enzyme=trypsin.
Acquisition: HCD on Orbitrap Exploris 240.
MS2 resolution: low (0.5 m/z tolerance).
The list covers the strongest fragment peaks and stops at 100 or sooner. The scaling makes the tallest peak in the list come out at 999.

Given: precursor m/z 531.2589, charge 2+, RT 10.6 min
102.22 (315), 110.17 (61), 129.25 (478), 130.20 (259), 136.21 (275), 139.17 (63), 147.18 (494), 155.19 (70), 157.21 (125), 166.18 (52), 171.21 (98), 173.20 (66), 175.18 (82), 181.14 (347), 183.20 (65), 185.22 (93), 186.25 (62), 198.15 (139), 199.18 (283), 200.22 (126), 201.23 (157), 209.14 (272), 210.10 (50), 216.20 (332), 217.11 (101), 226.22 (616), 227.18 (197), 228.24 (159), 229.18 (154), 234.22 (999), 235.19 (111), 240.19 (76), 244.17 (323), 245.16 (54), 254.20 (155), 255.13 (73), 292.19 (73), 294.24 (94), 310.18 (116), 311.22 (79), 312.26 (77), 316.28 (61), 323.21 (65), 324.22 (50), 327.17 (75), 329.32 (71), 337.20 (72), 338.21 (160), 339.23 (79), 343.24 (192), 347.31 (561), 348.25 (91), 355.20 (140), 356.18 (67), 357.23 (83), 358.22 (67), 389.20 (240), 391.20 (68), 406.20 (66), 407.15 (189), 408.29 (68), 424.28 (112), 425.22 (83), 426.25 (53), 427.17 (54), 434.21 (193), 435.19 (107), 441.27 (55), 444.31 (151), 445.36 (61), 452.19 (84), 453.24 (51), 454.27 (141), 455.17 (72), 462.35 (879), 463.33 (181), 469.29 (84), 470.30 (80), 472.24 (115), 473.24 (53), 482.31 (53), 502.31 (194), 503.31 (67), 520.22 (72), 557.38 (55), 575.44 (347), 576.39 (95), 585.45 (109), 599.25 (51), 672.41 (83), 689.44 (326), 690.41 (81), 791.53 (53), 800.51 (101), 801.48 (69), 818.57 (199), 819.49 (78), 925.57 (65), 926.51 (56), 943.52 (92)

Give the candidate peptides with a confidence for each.
NEEINDISK (0.98)

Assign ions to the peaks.
147.18 = y1, 234.22 = y2, 347.31 = y3, 462.35 = y4, 576.39 = y5, 689.44 = y6, 818.57 = y7, 244.17 = b2, 129.25 = y1-H2O, 329.32 = y3-H2O, 444.31 = y4-H2O, 672.41 = y6-NH3, 226.22 = b2-H2O, 355.20 = b3-H2O, 469.29 = b4-NH3, 216.20 = a2, 463.33 = y4 iso1, 690.41 = y6 iso1, 819.49 = y7 iso1

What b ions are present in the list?
b2.

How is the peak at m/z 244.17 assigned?
The annotation at m/z 244.17 is b2, which stands for the first 2 residues (NE), charge 1+.

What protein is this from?
Maternal protein tudor (LOC100576747, A0A7M7MY05), residues 2248 to 2256.

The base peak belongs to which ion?
m/z 234.22 is due to y2, that is, the last 2 residues (SK), charge 1+.